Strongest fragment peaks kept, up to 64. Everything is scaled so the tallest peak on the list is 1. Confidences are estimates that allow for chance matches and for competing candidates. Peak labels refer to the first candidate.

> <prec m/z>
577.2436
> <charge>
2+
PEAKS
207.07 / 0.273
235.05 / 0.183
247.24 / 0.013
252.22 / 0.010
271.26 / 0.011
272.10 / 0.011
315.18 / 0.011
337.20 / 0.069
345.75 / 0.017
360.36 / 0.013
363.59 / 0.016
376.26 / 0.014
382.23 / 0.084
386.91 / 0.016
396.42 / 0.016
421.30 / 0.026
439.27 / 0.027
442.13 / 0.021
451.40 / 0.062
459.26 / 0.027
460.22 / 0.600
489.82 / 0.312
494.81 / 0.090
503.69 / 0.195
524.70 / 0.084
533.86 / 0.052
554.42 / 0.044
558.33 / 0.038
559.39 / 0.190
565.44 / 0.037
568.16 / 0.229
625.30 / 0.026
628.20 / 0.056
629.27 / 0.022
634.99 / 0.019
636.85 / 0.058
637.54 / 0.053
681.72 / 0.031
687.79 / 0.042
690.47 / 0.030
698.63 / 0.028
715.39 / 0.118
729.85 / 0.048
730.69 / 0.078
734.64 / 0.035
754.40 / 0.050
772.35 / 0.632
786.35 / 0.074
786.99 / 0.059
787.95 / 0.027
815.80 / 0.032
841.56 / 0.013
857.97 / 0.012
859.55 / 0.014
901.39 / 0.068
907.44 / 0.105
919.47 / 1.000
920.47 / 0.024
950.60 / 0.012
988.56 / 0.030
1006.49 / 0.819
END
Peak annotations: y3 at 376.26, y6 at 715.39, y7 at 772.35, y8 at 919.47, y8^2 at 460.22, y9^2 at 533.86, b2 at 235.05, b3 at 382.23, b4 at 439.27, b8 at 907.44, b9 at 1006.49, b9^2 at 503.69, y7-18 at 754.40, y8-18 at 901.39, y9-18^2 at 524.70, b4-18 at 421.30, b9-18 at 988.56, b9-18^2 at 494.81, a2 at 207.07, parent-18^2 at 568.16, y8+i at 920.47
Candidate: SFFGSDHEVE, probability 99%
Molecular formula: C51H68N12O19
Calculated mass: 1152.4724 Da
Precursor mass error: +0.2 ppm
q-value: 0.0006
Protein: succinate dehydrogenase (sdhB, A0A0H3KFW0)
Taxon: Staphylococcus aureus
Stretches of unproven order: S5-H7

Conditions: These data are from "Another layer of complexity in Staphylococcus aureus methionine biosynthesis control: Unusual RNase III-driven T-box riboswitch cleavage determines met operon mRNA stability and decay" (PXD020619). Biological source: Staphylococcus aureus subsp. aureus str. Newman. Recorded for this sample: strain: Newman; material: cells; medium: chemically defined medium without methionine; treatment: methionine addition after methionine deprivation; dose: 10 mM methionine. Proteins were digested with trypsin. Expect fragment mass errors of up to 0.5 m/z.